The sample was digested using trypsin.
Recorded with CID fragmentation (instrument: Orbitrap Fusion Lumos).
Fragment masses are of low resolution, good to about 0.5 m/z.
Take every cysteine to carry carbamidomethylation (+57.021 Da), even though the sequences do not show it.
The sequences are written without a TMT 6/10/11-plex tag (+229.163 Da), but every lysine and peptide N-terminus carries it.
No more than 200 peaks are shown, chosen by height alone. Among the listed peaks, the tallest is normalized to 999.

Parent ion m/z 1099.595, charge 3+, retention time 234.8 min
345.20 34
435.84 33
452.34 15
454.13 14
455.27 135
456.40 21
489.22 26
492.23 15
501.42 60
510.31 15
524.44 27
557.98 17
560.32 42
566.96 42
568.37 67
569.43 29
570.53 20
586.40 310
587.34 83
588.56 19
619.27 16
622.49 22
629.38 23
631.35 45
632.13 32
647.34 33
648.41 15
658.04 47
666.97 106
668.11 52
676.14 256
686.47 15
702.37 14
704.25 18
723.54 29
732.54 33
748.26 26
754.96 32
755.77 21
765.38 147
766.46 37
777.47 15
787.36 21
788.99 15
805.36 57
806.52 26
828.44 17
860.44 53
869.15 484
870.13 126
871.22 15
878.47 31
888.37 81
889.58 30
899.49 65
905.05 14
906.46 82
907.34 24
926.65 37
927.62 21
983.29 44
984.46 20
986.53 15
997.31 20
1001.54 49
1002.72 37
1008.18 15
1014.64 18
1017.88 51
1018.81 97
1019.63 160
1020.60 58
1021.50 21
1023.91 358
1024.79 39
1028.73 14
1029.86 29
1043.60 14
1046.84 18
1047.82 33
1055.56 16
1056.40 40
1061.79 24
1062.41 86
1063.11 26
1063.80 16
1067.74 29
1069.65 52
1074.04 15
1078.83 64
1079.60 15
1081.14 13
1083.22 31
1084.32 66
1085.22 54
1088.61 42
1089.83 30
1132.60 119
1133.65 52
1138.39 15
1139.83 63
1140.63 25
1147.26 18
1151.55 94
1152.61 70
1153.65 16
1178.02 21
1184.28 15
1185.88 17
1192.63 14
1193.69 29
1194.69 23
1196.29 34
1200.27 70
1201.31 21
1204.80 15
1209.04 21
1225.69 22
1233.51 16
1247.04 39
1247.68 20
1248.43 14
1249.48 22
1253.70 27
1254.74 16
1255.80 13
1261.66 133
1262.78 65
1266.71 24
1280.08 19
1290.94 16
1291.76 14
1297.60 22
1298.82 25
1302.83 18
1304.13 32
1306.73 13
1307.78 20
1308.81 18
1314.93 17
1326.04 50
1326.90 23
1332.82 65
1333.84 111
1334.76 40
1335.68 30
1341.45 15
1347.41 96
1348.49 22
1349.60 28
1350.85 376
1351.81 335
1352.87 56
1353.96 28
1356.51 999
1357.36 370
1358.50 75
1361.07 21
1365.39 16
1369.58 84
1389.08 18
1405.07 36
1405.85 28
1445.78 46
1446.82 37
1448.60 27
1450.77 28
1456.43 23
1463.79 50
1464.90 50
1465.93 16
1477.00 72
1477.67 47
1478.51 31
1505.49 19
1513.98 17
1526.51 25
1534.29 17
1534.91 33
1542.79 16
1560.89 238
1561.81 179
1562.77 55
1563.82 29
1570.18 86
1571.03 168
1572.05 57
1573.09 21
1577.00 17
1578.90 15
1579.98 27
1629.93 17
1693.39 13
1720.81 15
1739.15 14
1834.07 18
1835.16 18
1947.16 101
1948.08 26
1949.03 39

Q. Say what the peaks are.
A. 586.40 y3, 1253.70 y9, 1350.85 y10, 676.14 y10^2+, 869.15 y13^2+, 926.65 y14^2+, 983.29 y15^2+, 1018.81 y16^2+, 1083.22 y17^2+, 1196.29 y19^2+, 1369.58 y23^2+, 1477.00 y26^2+, 345.20 b1, 489.22 b3, 560.32 b4, 647.34 b5, 805.36 b7, 906.46 b8, 1019.63 b9, 1132.60 b10, 1261.66 b11, 1445.78 b13, 1560.89 b14, 1298.82 b23^2+, 1356.51 b24^2+, 1534.91 b25^2+, 1023.91 b25^3+, 1333.84 y10-NH3, 629.38 b5-H2O, 1001.54 b9-H2O, 1347.41 b24-H2O^2+, 666.97 b12^2+ or y10-H2O^2+, 1947.16 b17 or y15-H2O, 587.34 y3 13C, 648.41 b5 13C, 806.52 b7 13C, 907.34 b8 13C, 1002.72 b9-H2O 13C, 1020.60 b9 13C, 1133.65 b10 13C, 1254.74 y9 13C, 1262.78 b11 13C, 1334.76 y10-NH3 13C, 1351.81 y10 13C, 1446.82 b13 13C, 1561.81 b14 13C

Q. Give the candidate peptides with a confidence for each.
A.
#1 DGSASGTTLLEALDCILPPTRPTDKPL [99%]

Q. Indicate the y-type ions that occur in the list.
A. y3, y9, y10, y13, y14, y15, y16, y17, y19, y23 and y26.

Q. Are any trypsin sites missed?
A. No missed cleavages.